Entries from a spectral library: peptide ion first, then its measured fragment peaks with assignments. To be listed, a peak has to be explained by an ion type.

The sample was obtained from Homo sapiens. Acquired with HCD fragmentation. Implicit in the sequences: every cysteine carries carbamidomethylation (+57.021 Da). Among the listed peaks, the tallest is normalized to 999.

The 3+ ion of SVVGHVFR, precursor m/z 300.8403
110.07	115	imm(H)
129.10	14	int(VG-CO)
157.10	30	int(VG)
159.11	999	a2
167.09	27	int(GH-CO)
171.15	56	int(VV-CO)
175.12	59	y1
187.11	141	b2
195.09	89	int(GH)
199.14	16	int(VV)
209.14	22	int(HV-CO)
237.14	17	int(HV)
279.66	567	y4++
294.16	136	int(VGH)
305.16	15	y2-NH3
308.17	522	y5++
322.19	156	y2
357.71	691	y6++
393.22	24	int(VVGH)
407.24	32	y7++
421.26	325	y3
558.32	87	y4
615.34	254	y5
P(correct): 0.99

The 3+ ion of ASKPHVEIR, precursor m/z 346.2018
110.07	48	imm(H)
131.08	120	a2
158.09	69	y1-NH3
159.08	53	b2
175.12	251	y1
198.12	55	int(SK-H2O)
207.12	107	int(PH-CO)
216.13	124	int(SK)
235.12	404	int(PH)
237.13	50	int(HV)
271.18	55	y2-NH3
288.20	420	y2
322.52	51	y8+++
327.19	774	y5++
334.19	47	int(PHV)
375.72	999	y6++
417.25	350	y3
439.76	91	y7++
450.24	52	int(SKPH)
463.23	80	int(PHVE)
483.28	103	y8++
516.31	650	y4
521.28	61	b5
653.37	423	y5
750.43	870	y6
P(correct): 0.99

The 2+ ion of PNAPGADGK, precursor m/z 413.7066
129.10	79	y1-H2O
147.11	37	y1
184.11	124	a2
186.12	52	y2-H2O
187.11	15	y2-NH3
195.08	37	b2-NH3
204.13	582	y2
212.10	908	b2
255.15	60	a3
265.13	38	b3-H2O
272.64	95	y6++
283.14	713	b3
319.16	60	y3
341.15	212	int(PGAD)
390.20	34	y4
398.17	13	int(PGADG)
404.70	61	p-H2O++
405.19	393	p-NH3++
447.22	147	y5
508.25	18	b6
526.27	85	y6-H2O
544.27	999	y6
597.30	56	y7-H2O
606.25	46	b7-NH3
615.31	638	y7
623.28	178	b7
712.33	85	y8-NH3
729.35	512	y8
P(correct): 0.99

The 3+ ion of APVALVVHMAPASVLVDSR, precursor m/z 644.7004
110.07	234	imm(H)
141.10	378	a2
169.10	545	b2
169.13	184	int(PV-CO)
175.12	150	y1
197.13	129	int(PV)
262.15	756	y2
268.17	263	b3
459.77	244	b9++
472.27	228	y9++
476.25	199	y4
589.34	401	y5
688.41	162	y6
775.43	270	y7
832.97	180	y16++
833.47	307	y16++ isotope
846.48	131	y8
882.50	230	y17++
918.53	187	b9
943.53	999	y9
989.57	234	b10
1014.57	417	y10
1145.60	225	y11
P(correct): 0.99

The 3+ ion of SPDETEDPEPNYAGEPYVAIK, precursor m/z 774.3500
129.10	69	y1-H2O
136.08	556	imm(Y)
147.11	113	y1
212.10	410	int(PN)
227.10	98	int(PE)
331.23	121	y3
375.17	110	int(PNY)
429.17	230	b4
431.23	74	int(PYVA)
530.21	72	b5
659.25	116	b6
661.35	593	y12++
690.42	610	y6
819.46	92	y7
876.48	999	y8
947.53	486	y9
982.36	92	b9-H2O
1000.38	772	b9
1002.47	67	y18-H2O++
1110.58	291	y10
1211.48	298	b11
1224.63	88	y11
1321.67	100	y12
P(correct): 0.90